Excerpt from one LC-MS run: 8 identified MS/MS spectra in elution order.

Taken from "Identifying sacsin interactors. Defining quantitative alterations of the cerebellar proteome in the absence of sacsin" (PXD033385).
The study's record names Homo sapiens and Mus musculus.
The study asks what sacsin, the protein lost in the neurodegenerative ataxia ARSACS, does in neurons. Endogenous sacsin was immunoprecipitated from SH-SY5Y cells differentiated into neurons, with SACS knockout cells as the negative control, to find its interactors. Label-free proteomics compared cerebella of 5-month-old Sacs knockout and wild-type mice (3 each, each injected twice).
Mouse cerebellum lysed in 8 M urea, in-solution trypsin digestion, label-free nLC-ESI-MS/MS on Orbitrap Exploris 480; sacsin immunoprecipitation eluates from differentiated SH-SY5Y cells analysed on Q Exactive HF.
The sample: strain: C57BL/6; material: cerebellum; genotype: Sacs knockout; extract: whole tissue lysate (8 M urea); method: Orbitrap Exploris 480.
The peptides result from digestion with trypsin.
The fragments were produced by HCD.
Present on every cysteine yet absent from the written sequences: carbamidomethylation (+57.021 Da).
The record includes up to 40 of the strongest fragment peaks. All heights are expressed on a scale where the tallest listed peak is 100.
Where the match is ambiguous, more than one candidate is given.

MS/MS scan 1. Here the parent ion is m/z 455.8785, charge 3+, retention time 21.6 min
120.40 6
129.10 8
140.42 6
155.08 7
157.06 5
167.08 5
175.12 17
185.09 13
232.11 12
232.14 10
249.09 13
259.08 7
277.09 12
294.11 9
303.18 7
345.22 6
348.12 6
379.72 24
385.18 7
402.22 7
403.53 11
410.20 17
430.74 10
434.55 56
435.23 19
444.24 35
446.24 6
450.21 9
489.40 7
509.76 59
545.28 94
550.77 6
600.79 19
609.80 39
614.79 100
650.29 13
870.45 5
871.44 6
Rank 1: M(ox)EAMEQERIGR
How sure: very strong
Identified fragments:
175.12  y1
232.14  y2
249.09  a2
259.08  b2-H2O
277.09  b2
345.22  y3
348.12  b3
379.72  y6++
434.55  prec-CH4SO+++
435.23  y7-H2O++
444.24  y7++
450.21  prec-NH3+++
509.76  y8++
545.28  y9++
600.79  y10-H2O++
609.80  y10++
870.45  y7-NH3

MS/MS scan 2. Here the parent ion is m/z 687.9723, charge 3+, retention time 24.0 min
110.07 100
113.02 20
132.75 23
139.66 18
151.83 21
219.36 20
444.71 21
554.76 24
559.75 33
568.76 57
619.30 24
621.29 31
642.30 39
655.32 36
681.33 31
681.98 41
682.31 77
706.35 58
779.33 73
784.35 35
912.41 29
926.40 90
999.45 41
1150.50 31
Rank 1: RGSGEPAEQSHFMEDGTAR
How sure: strong
Identified fragments:
110.07  imm(H)
559.75  b11-H2O++
568.76  b11++
642.30  b12++
655.32  b7
779.33  y7
784.35  b8
912.41  b9
926.40  y8
999.45  b10
1150.50  y10

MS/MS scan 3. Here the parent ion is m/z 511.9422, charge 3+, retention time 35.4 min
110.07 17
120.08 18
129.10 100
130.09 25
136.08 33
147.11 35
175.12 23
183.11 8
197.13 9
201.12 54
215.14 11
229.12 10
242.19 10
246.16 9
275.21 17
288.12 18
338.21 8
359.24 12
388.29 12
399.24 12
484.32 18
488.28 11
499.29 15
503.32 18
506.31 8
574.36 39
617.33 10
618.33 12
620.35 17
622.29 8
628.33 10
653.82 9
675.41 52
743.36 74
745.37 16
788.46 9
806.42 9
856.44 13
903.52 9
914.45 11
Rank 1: VNRLGSTGENFLAR
How sure: strong
Identified fragments:
120.08  imm(F)
175.12  y1
246.16  y2
359.24  y3
506.31  y4
620.35  y5
806.42  y7

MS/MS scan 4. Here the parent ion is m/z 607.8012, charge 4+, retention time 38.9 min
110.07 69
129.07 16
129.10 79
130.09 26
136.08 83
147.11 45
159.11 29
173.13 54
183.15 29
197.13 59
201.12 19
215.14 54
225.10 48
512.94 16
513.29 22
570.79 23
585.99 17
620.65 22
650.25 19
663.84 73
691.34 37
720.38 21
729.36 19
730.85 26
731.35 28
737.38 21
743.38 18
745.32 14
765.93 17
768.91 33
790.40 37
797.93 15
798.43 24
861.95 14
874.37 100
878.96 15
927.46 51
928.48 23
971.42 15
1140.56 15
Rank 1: EIYYHGEPISVNVHVTNNTNK
How sure: very strong
Identified fragments:
110.07  imm(H)
129.10  y1-H2O
130.09  y1-NH3
136.08  imm(Y)
147.11  y1
173.13  IS-CO internal
201.12  IS internal
215.14  a2
512.94  y14+++
570.79  y10++
620.65  y17+++
663.84  y12++
691.34  y6
720.38  y13++
729.36  y19+++
745.32  b6-H2O
768.91  y14++
790.40  y7
861.95  y16++
874.37  b7-H2O
927.46  y8
971.42  b8-H2O

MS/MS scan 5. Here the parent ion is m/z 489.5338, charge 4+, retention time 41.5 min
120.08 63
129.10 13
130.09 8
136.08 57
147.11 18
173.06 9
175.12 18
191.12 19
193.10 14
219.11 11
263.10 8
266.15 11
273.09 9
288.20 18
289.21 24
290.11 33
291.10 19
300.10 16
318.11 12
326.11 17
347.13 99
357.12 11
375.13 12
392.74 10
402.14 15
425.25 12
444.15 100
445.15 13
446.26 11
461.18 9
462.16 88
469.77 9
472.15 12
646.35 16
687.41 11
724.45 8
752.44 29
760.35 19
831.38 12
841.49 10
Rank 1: LQSRPAVPPAPGPGQLTLR
How sure: strong
Identified fragments:
175.12  y1
288.20  y2
392.74  y7++
425.25  b8++
469.77  y9++
687.41  y6
724.45  a7
752.44  b7
841.49  y8

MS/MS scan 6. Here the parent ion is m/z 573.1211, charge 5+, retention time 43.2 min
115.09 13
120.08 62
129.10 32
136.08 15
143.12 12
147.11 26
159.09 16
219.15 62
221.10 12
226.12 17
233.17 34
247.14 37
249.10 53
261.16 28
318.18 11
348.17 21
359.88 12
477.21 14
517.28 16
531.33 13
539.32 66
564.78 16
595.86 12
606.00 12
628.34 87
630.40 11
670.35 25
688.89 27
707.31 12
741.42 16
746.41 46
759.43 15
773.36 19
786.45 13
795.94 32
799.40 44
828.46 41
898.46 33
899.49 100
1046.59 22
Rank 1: LFVAVKPYQPQVDGEIPLHRGDRVK
How sure: strong
Identified fragments:
120.08  imm(F)
129.10  y1-H2O
136.08  imm(Y)
147.11  y1
226.12  QP internal
233.17  a2
261.16  b2
359.88  y9+++
517.28  KPYQ internal
539.32  y9++
595.86  y10++
606.00  y16+++
688.89  y12++
746.41  y13++
795.94  y14++
899.49  y16-H2O++
Likely co-fragmented peptide: VFASLPQVER, charge 2, m/z 573.32; its peaks: b2 247.14, b3 318.18, y5 628.34, y6 741.42, y7 828.46

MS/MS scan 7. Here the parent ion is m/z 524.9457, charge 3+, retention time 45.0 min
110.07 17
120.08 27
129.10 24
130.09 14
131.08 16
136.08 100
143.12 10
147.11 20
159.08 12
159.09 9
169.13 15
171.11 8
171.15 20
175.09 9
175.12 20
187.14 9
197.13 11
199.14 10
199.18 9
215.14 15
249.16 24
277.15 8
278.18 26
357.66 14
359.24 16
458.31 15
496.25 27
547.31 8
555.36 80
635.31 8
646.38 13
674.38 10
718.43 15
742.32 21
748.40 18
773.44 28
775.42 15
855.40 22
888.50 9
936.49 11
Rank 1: GAEHM(ox)SLLYPVAIR
How sure: strong
Identified fragments:
110.07  imm(H)
136.08  imm(Y)
143.12  VA-CO internal
169.13  PV-CO internal
171.11  VA internal
175.12  y1
197.13  PV internal
249.16  LY-CO internal
277.15  LY internal
278.18  y5++
359.24  y3
458.31  y4
555.36  y5
718.43  y6
742.32  b7
855.40  b8

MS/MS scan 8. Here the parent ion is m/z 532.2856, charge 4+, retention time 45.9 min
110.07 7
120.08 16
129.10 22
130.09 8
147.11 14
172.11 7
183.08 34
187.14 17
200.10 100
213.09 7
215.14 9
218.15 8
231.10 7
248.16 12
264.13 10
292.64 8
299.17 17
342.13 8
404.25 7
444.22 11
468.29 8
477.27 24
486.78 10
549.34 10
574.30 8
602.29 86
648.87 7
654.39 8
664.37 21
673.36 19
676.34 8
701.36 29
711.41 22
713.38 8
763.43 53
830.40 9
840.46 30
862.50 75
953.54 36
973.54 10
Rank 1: RTGETGVEETILEGHLGVTK
How sure: strong
Identified fragments:
110.07  imm(H)
129.10  y1-H2O
130.09  y1-NH3
147.11  y1
187.14  TI-CO internal
213.09  ET-H2O internal
215.14  TI internal
231.10  ET internal
248.16  y2
264.13  b5-H2O++
292.64  b6-H2O++
404.25  y4
444.22  b4
477.27  y9++
574.30  a6
602.29  b6
648.87  y12++
654.39  y6
673.36  a7
701.36  b7
711.41  y7
713.38  y13++
830.40  b8
840.46  y8
953.54  y9
Likely co-fragmented peptide: AQVVDAFLAK, charge 2, m/z 531.30; its peaks: b2 200.10, y2 218.15, b3 299.17, y5 549.34, y6 664.37, y7 763.43, y8 862.50